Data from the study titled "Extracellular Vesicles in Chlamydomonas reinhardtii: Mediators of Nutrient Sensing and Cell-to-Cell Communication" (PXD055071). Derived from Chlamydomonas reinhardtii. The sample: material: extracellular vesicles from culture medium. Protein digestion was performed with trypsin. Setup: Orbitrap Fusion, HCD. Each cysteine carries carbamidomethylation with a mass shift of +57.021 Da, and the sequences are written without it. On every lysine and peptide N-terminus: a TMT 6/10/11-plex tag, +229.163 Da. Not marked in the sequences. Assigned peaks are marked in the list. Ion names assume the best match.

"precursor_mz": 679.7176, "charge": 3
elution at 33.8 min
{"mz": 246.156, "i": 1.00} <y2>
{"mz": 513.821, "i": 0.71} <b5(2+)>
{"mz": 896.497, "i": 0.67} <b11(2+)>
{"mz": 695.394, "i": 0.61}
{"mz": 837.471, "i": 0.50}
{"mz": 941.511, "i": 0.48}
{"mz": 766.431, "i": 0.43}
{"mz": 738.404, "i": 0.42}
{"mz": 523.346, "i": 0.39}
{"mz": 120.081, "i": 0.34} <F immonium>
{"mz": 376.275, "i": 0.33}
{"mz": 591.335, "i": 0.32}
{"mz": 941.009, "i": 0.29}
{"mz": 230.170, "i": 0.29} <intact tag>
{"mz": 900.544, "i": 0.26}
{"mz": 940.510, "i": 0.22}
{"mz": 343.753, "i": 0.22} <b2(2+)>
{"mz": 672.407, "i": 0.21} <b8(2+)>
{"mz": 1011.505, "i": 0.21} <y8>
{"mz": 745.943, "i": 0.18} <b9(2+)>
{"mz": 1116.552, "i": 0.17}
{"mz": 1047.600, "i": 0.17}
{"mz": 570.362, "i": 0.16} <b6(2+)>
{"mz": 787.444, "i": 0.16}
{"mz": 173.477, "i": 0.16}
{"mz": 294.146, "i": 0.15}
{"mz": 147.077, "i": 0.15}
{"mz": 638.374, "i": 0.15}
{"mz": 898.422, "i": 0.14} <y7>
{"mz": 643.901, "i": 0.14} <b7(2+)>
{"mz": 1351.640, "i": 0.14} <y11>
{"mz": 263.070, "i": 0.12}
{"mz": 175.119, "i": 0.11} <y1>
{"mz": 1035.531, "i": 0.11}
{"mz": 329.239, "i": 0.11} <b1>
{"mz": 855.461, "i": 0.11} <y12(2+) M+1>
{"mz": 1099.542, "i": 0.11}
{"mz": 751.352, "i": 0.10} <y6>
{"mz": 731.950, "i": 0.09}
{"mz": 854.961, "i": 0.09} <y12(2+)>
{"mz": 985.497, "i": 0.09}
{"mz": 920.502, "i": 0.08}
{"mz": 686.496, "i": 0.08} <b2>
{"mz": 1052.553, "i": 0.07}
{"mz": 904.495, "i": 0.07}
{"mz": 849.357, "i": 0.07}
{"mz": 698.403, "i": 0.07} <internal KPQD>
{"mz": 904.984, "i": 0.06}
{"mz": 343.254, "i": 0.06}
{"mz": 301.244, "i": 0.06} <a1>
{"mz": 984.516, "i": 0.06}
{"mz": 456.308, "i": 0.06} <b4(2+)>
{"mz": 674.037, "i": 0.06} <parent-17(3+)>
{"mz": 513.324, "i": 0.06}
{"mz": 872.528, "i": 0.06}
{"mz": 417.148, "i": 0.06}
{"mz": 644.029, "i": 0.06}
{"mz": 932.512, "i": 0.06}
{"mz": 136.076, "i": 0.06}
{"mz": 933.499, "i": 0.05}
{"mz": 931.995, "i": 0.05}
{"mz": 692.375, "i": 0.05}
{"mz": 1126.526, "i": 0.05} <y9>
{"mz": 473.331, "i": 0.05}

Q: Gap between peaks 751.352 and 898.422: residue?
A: A gap of 147.070 fits phenylalanine (F), residue mass 147.068.

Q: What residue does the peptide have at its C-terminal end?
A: The residue is arginine (R).

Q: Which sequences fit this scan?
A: {"VKPQDIFGFWDAR": "very strong, 99%"}